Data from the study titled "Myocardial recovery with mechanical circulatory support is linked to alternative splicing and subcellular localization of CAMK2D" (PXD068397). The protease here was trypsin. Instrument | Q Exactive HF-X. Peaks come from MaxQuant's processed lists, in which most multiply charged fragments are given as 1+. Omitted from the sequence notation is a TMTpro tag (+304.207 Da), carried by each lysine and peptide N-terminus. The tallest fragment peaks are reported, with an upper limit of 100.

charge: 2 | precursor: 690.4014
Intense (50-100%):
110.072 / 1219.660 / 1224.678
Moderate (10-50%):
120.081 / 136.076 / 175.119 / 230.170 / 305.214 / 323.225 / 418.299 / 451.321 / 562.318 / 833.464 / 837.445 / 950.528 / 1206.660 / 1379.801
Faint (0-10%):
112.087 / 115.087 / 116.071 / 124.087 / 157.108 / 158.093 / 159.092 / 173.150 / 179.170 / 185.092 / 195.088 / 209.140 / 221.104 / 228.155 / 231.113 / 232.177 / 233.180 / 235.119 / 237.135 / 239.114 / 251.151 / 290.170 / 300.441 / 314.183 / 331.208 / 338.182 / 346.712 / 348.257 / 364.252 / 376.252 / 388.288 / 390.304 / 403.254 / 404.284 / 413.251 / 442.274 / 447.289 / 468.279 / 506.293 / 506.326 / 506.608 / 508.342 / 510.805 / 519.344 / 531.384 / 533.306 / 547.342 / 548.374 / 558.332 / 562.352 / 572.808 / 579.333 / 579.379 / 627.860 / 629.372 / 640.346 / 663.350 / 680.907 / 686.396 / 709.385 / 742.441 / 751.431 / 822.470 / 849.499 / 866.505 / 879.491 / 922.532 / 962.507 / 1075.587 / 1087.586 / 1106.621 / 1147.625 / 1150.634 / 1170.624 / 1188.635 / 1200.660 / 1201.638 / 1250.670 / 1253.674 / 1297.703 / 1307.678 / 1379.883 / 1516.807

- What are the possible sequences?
  #1 LEFGAGAVGVR - high

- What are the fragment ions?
  - 120.081: immonium F
- 1379.801: precursor
- 175.119: y1
- 305.214: intact tag
- 418.299: b1
- 833.464: y9
- 950.528: b7
- 962.507: y10
- 390.304: a1
- 158.093: y1-NH3
- 547.342: b2
- 879.491: b6
- 112.087: immonium R-NH3
- 686.396: y8
- 314.183: y3-NH3
- 751.431: b4
- 558.332: y6
- 922.532: a7
- 331.208: y3
- 822.470: b5
- 519.344: a2
- 629.372: y7
- 413.251: y4-NH3
- 1106.621: b9
- 157.108: y1-H2O

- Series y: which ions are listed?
  y1, y3, y6, y7, y8, y9 and y10.

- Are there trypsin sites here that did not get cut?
  There are none.

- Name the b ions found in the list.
  b1, b2, b4, b5, b6, b7 and b9.